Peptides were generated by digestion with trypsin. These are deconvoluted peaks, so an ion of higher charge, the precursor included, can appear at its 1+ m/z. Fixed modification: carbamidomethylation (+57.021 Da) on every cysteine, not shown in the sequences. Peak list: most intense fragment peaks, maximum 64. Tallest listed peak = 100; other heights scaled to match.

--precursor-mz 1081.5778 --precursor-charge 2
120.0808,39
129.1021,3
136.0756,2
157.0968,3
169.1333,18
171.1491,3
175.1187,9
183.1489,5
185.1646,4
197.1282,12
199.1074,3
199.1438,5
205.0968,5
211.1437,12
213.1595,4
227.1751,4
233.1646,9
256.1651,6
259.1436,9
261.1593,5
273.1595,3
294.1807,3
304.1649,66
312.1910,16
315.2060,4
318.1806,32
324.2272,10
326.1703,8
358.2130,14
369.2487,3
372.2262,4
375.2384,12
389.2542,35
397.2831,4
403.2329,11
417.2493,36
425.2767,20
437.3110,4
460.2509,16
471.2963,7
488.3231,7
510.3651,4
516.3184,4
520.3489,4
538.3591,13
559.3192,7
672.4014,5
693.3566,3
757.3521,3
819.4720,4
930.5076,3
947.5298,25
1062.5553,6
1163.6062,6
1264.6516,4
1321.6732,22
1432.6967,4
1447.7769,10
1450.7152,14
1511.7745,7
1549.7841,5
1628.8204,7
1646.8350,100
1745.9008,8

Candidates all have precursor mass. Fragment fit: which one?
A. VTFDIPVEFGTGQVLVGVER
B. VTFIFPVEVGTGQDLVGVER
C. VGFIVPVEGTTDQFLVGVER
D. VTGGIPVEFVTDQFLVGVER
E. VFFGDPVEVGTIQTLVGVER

Answer: C

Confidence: almost certain, 98%
Peaks accounted for: imm. F at 120.0808; a2 at 129.1021; b2 at 157.0968; int(VP-CO) at 169.1333; y1 at 175.1187; int(IV-CO) at 185.1646; int(VP) at 197.1282; int(GF) at 205.0968; int(IV) at 213.1595; int(FI-CO) at 233.1646; int(VGV) at 256.1651; int(FI) at 261.1593; b3 at 304.1649; int(GFI) at 318.1806; int(PVE) at 326.1703; int(LVGV) at 369.2487; a4 at 389.2542; y3 at 403.2329; b4 at 417.2493; y4 at 460.2509; a5 at 488.3231; b5 at 516.3184; y5 at 559.3192; y6 at 672.4014; y7 at 819.4720; y8-NH3 at 930.5076; y8 at 947.5298; y9 at 1062.5553; y10 at 1163.6062; y11 at 1264.6516; y12 at 1321.6732; y13-H2O at 1432.6967; y13 at 1450.7152; y14 at 1549.7841; y15-H2O at 1628.8204; y15 at 1646.8350; y16 at 1745.9008